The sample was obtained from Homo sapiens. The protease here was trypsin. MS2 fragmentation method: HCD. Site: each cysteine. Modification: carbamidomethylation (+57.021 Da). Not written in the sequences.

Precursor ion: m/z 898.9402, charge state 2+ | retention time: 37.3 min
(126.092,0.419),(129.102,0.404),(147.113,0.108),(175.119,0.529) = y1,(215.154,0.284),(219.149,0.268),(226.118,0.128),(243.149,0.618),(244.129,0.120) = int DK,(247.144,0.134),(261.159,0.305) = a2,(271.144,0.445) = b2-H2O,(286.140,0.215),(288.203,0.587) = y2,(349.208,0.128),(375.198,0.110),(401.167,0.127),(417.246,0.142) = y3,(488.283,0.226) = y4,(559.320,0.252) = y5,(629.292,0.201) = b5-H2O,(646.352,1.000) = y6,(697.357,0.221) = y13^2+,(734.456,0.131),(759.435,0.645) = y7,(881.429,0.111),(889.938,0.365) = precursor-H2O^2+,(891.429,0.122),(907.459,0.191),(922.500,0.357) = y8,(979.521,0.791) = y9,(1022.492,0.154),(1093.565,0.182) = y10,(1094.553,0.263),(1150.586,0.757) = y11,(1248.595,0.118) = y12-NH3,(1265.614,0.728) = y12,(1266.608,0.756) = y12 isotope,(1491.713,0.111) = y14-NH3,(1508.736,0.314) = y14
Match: (+42.01)-VFDKDGNGYISAAELR (0.99)
Calculated monoisotopic mass: 1795.8741 Da
Precursor error: -4.6 ppm
Matched intensity: 70%
Cleavages seen: 14 of 15